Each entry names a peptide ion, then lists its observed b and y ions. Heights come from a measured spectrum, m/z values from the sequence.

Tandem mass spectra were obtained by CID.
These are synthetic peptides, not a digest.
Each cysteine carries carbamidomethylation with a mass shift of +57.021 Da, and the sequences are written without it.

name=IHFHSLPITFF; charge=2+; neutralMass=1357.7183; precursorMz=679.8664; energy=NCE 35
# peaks
251.150,2 <b2> / 313.155,17 <y2> / 398.219,1 <b3> / 414.202,7 <y3> / 416.727,1 <b7++> / 473.269,3 <b8++> / 481.261,1 <y8++> / 523.793,27 <b9++> / 527.286,1 <y4> / 535.278,3 <b4> /
554.795,1 <y9++> / 597.327,100 <b10++> / 622.310,4 <b5> / 623.324,4 <y10++> / 624.339,56 <y5> / 735.394,53 <b6> / 737.423,3 <y6> / 824.455,2 <y7> / 832.446,2 <b7> / 945.531,44 <b8> /
961.514,2 <y8> / 1046.578,25 <b9> / 1108.583,7 <y9> / 1193.647,2 <b10> / 1245.641,1 <y10>

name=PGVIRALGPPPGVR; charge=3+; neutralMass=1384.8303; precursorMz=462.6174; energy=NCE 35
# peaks
155.081,5 <b2> / 175.119,2 <y1> / 214.634,1 <y4++> / 254.150,3 <b3> / 262.171,3 <b5++> / 263.161,5 <y5++> / 297.690,1 <b6++> / 311.687,19 <y6++> / 331.209,1 <y3> / 340.198,17 <y7++> /
354.232,7 <b7++> / 367.234,1 <b4> / 382.742,7 <b8++> / 396.740,1 <y8++> / 428.262,16 <y4> / 431.269,13 <b9++> / 432.259,1 <y9++> / 479.795,4 <b10++> / 510.309,7 <y10++> / 523.335,1 <b5> /
525.314,28 <y5> / 528.322,1 <b11++> / 556.832,2 <b12++> / 566.851,34 <y11++> / 594.372,1 <b6> / 606.367,1 <b13++> / 616.385,38 <y12++> / 622.367,8 <y6> / 644.896,100 <y13++> / 679.389,11 <y7> /
707.456,7 <b7> / 764.478,16 <b8> / 792.473,1 <y8> / 861.531,1 <b9> / 863.510,1 <y9> / 958.583,1 <b10> / 1112.657,1 <b12>

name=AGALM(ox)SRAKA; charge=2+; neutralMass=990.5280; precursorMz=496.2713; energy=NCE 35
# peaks
200.103,15 <b3> / 218.150,4 <y2> / 289.187,7 <y3> / 313.187,9 <b4> / 340.181,2 <y6++> / 352.181,31 <b7++> / 387.700,15 <b8++> / 396.723,24 <y7++> / 432.242,47 <y8++> / 445.288,5 <y4> /
451.747,100 <b9++> / 460.753,46 <y9++> / 532.320,23 <y5> / 547.254,2 <b6> / 679.356,25 <y6> / 703.356,37 <b7> / 774.393,24 <b8> / 792.440,5 <y7> / 863.477,3 <y8> / 902.488,1 <b9> /
920.498,1 <y9>

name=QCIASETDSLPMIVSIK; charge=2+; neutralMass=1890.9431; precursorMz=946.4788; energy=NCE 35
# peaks
289.096,2 <b2> / 347.229,14 <y3> / 402.181,5 <b3> / 446.297,16 <y4> / 473.218,8 <b4> / 494.299,4 <y9++> / 551.812,2 <y10++> / 559.381,7 <y5> / 560.250,2 <b5> / 602.336,4 <y11++> /
666.858,5 <y12++> / 689.292,8 <b6> / 690.422,9 <y6> / 710.374,3 <y13++> / 787.475,100 <y7> / 790.340,11 <b7> / 882.450,45 <y16++> / 900.559,33 <y8> / 905.367,31 <b8> / 987.591,24 <y9> /
992.399,4 <b9> / 1102.618,30 <y10> / 1105.483,23 <b10> / 1202.536,5 <b11> / 1203.665,50 <y11> / 1332.708,13 <y12> / 1333.576,11 <b12> / 1419.740,40 <y13> / 1446.660,15 <b13> / 1490.777,19 <y14> /
1545.729,7 <b14> / 1603.861,11 <y15> / 1632.761,5 <b15> / 1745.845,3 <b16> / 1763.892,2 <y16>

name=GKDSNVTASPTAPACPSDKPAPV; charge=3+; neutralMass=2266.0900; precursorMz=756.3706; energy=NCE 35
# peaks
215.139,4 <y2> / 286.176,1 <y3> / 301.151,1 <b3> / 357.195,2 <y7++> / 383.229,3 <y4> / 388.183,1 <b4> / 405.721,8 <y8++> / 479.235,1 <b10++> / 485.737,5 <y9++> / 511.324,4 <y5> /
521.255,1 <y10++> / 565.278,6 <b12++> / 569.782,59 <y11++> / 601.294,6 <b6> / 605.300,8 <y12++> / 613.804,3 <b13++> / 626.351,2 <y6> / 649.323,7 <b14++> / 702.342,7 <b7> / 704.350,30 <y14++> /
713.383,4 <y7> / 729.338,30 <b15++> / 747.867,13 <y15++> / 773.379,9 <b8> / 783.385,1 <y16++> / 810.436,44 <y8> / 821.380,1 <b17++> / 833.909,6 <y17++> / 860.411,16 <b9> / 878.894,1 <b18++> /
883.443,1 <y18++> / 940.465,1 <y19++> / 942.941,3 <b19++> / 957.464,1 <b10> / 970.466,12 <y9> / 991.468,1 <b20++> / 1026.986,100 <b21++> / 1041.494,3 <y21++> / 1041.503,3 <y10> / 1058.511,3 <b11> /
1129.548,30 <b12> / 1138.556,20 <y11> / 1209.593,1 <y12> / 1297.638,4 <b14> / 1310.641,1 <y13> / 1407.694,1 <y14> / 1457.669,4 <b15>

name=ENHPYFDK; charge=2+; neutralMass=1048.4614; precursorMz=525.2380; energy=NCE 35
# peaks
147.113,1 <y1> / 244.093,5 <b2> / 262.140,4 <y2> / 321.138,1 <b5++> / 335.166,8 <y5++> / 381.152,20 <b3> / 394.672,4 <b6++> / 403.695,34 <y6++> / 409.208,7 <y3> / 452.185,3 <b7++> /
460.717,20 <y7++> / 478.204,1 <b4> / 572.271,5 <y4> / 641.268,2 <b5> / 669.324,100 <y5> / 788.336,6 <b6> / 806.383,19 <y6> / 903.363,12 <b7> / 920.426,1 <y7>